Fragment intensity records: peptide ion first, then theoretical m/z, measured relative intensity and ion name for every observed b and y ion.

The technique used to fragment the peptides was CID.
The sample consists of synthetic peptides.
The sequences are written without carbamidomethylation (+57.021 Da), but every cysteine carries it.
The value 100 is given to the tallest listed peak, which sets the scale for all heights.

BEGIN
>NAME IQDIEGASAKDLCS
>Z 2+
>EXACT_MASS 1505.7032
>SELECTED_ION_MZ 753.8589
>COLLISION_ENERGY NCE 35
m/z,I,Ion
242.150,9,b2
266.081,26,y2
357.177,29,b3
379.165,3,y3
426.200,2,y8(2+)
470.261,15,b4
494.192,4,y4
507.267,1,b10(2+)
564.780,6,b11(2+)
575.774,2,y11(2+)
599.304,27,b5
621.322,17,b12(2+)
622.286,34,y5
633.288,3,y12(2+)
656.325,9,b6
693.324,36,y6
697.317,12,y13(2+)
701.338,84,b13(2+)
727.362,24,b7
780.356,61,y7
814.394,8,b8
851.393,16,y8
885.431,13,b9
908.414,70,y9
1013.526,10,b10
1037.457,61,y10
1128.553,16,b11
1150.541,13,y11
1241.637,100,b12
1265.568,44,y12
END

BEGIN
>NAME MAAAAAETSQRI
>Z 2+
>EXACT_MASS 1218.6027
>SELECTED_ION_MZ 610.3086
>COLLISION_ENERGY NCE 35
m/z,I,Ion
203.085,1,b2
274.122,5,b3
288.203,5,y2
345.159,6,b4
416.262,18,y3
438.233,1,y8(2+)
487.233,9,b6
503.294,15,y4
509.270,12,y10(2+)
544.761,100,b11(2+)
604.341,7,y5
717.324,8,b8
733.384,18,y6
804.421,29,y7
875.458,14,y8
932.414,5,b10
946.495,5,y9
1017.532,4,y10
1088.515,2,b11
END

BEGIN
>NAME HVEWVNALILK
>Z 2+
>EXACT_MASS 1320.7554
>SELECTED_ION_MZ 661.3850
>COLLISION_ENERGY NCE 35
m/z,I,Ion
237.135,27,b2
260.197,7,y2
366.177,5,b3
373.281,4,y3
383.188,2,b6(2+)
418.706,8,b7(2+)
475.248,6,b8(2+)
486.365,3,y4
531.790,3,b9(2+)
552.257,6,b4
557.402,2,y5
592.856,1,y10(2+)
651.325,8,b5
671.445,8,y6
765.368,3,b6
770.513,13,y7
836.405,10,b7
949.489,21,b8
956.593,26,y8
1062.573,19,b9
1085.635,100,y9
1175.657,8,b10
1184.704,17,y10
END

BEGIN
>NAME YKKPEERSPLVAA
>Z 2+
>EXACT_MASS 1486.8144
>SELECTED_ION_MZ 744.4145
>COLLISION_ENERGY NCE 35
m/z,I,Ion
292.166,17,b2
420.261,5,b3
470.297,1,y5
517.313,1,b4
534.788,1,y10(2+)
557.329,2,y6
558.296,4,b9(2+)
598.835,45,y11(2+)
614.838,13,b10(2+)
646.356,5,b5
662.883,4,y12(2+)
664.372,100,b11(2+)
699.891,54,b12(2+)
713.430,10,y7
775.398,2,b6
842.473,11,y8
931.500,3,b7
971.516,3,y9
1018.532,3,b8
1068.568,97,y10
1196.663,13,y11
1228.668,2,b10
1327.737,1,b11
END

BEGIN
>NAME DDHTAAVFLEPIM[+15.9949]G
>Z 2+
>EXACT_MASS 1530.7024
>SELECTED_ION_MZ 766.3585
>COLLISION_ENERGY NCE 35
m/z,I,Ion
223.075,3,y2
336.159,3,y3
355.659,1,b7(2+)
429.193,2,b8(2+)
433.212,64,y4
469.168,3,b4
540.205,3,b5
562.254,26,y5
598.783,8,b11(2+)
611.242,9,b6
655.325,5,b12(2+)
675.338,12,y6
708.845,2,y13(2+)
710.310,72,b7
728.842,21,b13(2+)
822.407,66,y7
857.379,17,b8
921.475,5,y8
970.463,43,b9
992.512,3,y9
1099.505,100,b10
1309.642,11,b12
END

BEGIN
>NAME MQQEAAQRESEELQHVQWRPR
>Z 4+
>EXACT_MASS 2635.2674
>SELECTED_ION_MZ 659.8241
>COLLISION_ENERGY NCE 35
m/z,I,Ion
260.106,3,b2
588.245,3,b5
610.344,1,y9(2+)
617.319,2,y14(3+)
674.865,1,y10(2+)
683.684,5,y16(3+)
707.363,12,y17(3+)
750.377,19,y18(3+)
782.903,2,y12(2+)
787.340,12,b7
793.063,100,y19(3+)
835.750,16,y20(3+)
END